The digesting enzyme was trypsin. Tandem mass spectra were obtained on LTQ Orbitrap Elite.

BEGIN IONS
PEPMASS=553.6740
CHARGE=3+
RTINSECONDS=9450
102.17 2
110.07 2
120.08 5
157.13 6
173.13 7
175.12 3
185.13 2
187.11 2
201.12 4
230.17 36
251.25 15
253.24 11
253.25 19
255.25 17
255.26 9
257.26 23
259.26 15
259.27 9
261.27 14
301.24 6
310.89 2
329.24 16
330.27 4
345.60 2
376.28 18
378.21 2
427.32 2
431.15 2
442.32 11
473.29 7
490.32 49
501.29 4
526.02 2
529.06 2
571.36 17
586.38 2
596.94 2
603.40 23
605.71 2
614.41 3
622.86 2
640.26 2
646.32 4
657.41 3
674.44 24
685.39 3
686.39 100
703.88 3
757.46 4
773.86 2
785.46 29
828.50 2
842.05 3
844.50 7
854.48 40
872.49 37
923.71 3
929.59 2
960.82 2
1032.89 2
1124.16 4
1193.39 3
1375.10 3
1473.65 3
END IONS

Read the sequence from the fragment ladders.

The precursor sits at m/z 553.6740 with charge 3+, so the neutral mass is 1658.000 Da.

y ladder, read from the C-terminal end, beginning with water plus a proton (19.018):
y1 376.28: +357.26 = K(+229.16)
y2 490.32: +114.04 = N
y3 603.40: +113.08 = L/I
y4 674.44: +71.04 = A
Delta mass, final y ion to intact peptide (MH+): 984.57 = residues left unassigned

b series from the N-terminal end, starting value H+ (1.007):
b1 329.24: +328.23 = V with the terminal +229.16
b2 442.32: +113.08 = L/I
b3 571.36: +129.04 = E
b4 686.39: +115.03 = D
b5 785.46: +99.07 = V
b6 872.49: +87.03 = S

Between the cleavages of b 872.49 and y 674.44, by the precursor mass: 113.08 = L/I

This spectrum was matched to [TMT6plex]-VLEDVSIALNK[TMT6plex], which has a computed mass of 1658.002 Da. The ladders do not distinguish L from I.

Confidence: 99%
Marked peaks: 157.13 int IA-CO | 173.13 int SI-CO | 185.13 int IA | 187.11 int VS | 201.12 int SI | 230.17 whole tag | 301.24 a1 | 329.24 b1 | 376.28 y1 | 442.32 b2 | 473.29 y2-NH3 | 490.32 y2 | 571.36 b3 | 586.38 y3-NH3 | 603.40 y3 | 657.41 y4-NH3 | 674.44 y4 | 686.39 b4 | 757.46 a5 | 785.46 b5 | 844.50 a6 | 854.48 b6-H2O | 872.49 b6